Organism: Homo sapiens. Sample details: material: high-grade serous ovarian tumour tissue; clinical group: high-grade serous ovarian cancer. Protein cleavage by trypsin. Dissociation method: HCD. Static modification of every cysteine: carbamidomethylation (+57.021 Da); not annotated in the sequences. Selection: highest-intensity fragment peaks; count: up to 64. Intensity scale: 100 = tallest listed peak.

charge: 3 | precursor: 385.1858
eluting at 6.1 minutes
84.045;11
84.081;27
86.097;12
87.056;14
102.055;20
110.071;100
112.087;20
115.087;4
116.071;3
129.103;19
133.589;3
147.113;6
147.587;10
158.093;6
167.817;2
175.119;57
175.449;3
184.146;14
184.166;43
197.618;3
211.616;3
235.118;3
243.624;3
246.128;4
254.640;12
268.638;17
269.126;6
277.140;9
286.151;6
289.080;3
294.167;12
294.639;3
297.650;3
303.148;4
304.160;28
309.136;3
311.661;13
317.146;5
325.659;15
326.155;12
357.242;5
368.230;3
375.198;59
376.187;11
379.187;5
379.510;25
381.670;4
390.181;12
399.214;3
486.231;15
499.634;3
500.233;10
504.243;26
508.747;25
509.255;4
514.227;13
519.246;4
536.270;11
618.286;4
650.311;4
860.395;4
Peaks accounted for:
E-H2O immonium	84.05
N immonium	87.06
E immonium	102.06
H immonium	110.07
R-NH3 immonium	112.09
b2 2+	147.59
y1-NH3	158.09
y1	175.12
b3 2+	211.62
b4 2+	268.64
b2-NH3	277.14
y2-H2O	286.15
b2	294.17
y2	304.16
b5-NH3 2+	317.15
b5 2+	325.66
y3	375.20
p-H2O 3+	379.19
p-NH3 3+	379.51
b6-NH3 2+	381.67
b6 2+	390.18
y4-H2O	486.23
y8-NH3 2+	500.23
y4	504.24
y8 2+	508.75
b4-NH3	519.25
b4	536.27
y5	618.29
b5	650.31
Putative peptide: HRQNNEAER
How sure: 0.99
PTMs: none; Calculated mass: 1152.5384 Da; Intensity explained: 68%; Bonds covered: 8 of 8; Protein: Ribosome-releasing factor 2, mitochondrial (GFM2, Q969S9); Location: 469-477; Organism: Homo sapiens; Neutral mass: 1152.536 Da; Order not fixed by the main ion series: none